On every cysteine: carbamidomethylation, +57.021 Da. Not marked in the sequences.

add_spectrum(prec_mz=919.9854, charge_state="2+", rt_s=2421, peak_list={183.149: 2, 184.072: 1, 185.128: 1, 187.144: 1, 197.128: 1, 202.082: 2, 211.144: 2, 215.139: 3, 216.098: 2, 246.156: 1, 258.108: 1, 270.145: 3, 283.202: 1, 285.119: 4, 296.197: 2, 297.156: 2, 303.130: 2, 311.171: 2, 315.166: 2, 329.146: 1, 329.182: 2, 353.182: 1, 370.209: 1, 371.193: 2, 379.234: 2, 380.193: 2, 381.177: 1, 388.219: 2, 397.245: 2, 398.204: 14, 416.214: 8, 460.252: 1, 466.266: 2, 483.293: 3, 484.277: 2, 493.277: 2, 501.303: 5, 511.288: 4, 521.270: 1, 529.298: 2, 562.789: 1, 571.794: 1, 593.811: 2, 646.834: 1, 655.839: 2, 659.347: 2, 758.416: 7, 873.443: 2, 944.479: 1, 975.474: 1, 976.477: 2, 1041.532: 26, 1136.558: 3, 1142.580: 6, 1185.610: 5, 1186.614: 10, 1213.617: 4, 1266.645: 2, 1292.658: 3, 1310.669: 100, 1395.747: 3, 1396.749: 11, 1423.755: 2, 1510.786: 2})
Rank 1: LTNSLPATPADVAQAVDR (0.99)
PTMs: none; Chemical formula: C78H131N23O28; From protein: Uncharacterized protein (CTHT_0062310, G0SE39); Organism: Chaetomium thermophilum
Marked peaks: y4 at 460.252; y6 +AQ at 659.347; y7 +V at 758.416; y8 +D at 873.443; y9 +A at 944.479; y10 +P at 1041.532; y10(2+) at 521.270; y11 +T at 1142.580; y11(2+) at 571.794; y12 +A at 1213.617; y13 +P at 1310.669; y13(2+) at 655.839; y14 +L at 1423.755; y15 +S at 1510.786; b2 +LT at 215.139; b3 +N at 329.182; b4 +S at 416.214; b5 +L at 529.298; y11-H2O(2+) at 562.789; y13-H2O at 1292.658; y13-H2O(2+) at 646.834; b2-H2O at 197.128; b3-H2O at 311.171; b4-H2O at 398.204; b5-H2O at 511.288; a2 at 187.144; a4 at 388.219; a5 at 501.303; internal LP-CO at 183.149; internal NS-H2O at 184.072; internal NS at 202.082; internal LP at 211.144; internal TN at 216.098; internal PAT at 270.145; internal TNS-H2O at 285.119; internal NSL-H2O at 297.156; internal TNS at 303.130; internal NSL at 315.166; internal VAQA at 370.209

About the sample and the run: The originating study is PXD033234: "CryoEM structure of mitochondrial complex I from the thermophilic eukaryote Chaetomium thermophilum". Species of origin: Thermochaetoides thermophila. Cleavage enzyme: trypsin. Acquired on Orbitrap Fusion Lumos with HCD.